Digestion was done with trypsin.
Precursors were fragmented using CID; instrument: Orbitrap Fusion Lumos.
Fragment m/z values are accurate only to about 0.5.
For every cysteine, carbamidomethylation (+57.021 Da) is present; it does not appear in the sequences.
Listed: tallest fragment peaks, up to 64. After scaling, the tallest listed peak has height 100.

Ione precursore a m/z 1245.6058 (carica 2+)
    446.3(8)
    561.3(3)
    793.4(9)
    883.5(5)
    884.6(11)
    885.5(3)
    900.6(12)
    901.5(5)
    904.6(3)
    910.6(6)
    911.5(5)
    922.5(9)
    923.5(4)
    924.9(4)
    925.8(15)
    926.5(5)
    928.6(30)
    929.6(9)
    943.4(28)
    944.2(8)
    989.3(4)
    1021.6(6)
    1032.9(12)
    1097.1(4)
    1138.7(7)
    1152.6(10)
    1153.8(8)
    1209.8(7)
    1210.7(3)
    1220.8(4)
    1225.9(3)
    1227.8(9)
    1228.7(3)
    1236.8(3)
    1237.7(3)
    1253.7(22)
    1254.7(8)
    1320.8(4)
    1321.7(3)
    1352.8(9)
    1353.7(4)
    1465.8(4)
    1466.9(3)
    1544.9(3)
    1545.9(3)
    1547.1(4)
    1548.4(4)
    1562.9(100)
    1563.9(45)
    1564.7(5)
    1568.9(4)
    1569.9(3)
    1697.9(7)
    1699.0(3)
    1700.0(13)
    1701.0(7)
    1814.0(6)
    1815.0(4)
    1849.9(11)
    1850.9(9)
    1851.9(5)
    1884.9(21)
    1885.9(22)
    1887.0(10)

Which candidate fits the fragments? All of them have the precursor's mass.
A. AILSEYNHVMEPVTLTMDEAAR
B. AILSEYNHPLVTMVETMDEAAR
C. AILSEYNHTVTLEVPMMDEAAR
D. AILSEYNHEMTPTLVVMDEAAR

B fits best. The counts of b and y ions that match are 12 for A, 20 for B, 10 for C and 10 for D.

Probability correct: 0.99
Ion assignments:
  446.3 y4
  561.3 y5
  793.4 y7
  900.6 a8
  904.6 y8-H2O
  910.6 b8-H2O
  922.5 y8
  923.5 y8 isotope
  928.6 b8
  929.6 b8 isotope
  989.3 y17 2+
  1021.6 y9
  1097.1 y19 2+
  1138.7 b10
  1152.6 y10
  1209.8 a11
  1220.8 b11-NH3
  1237.7 b11
  1253.7 y11
  1254.7 y11 isotope
  1320.8 b12-H2O
  1352.8 y12
  1353.7 y12 isotope
  1465.8 y13
  1466.9 y13 isotope
  1544.9 y14-H2O
  1545.9 y14-NH3
  1562.9 y14
  1563.9 y14 isotope
  1568.9 b14
  1569.9 b14 isotope
  1697.9 b15
  1699.0 b15 isotope
  1700.0 y15
  1701.0 y15 isotope
  1814.0 y16
  1815.0 y16 isotope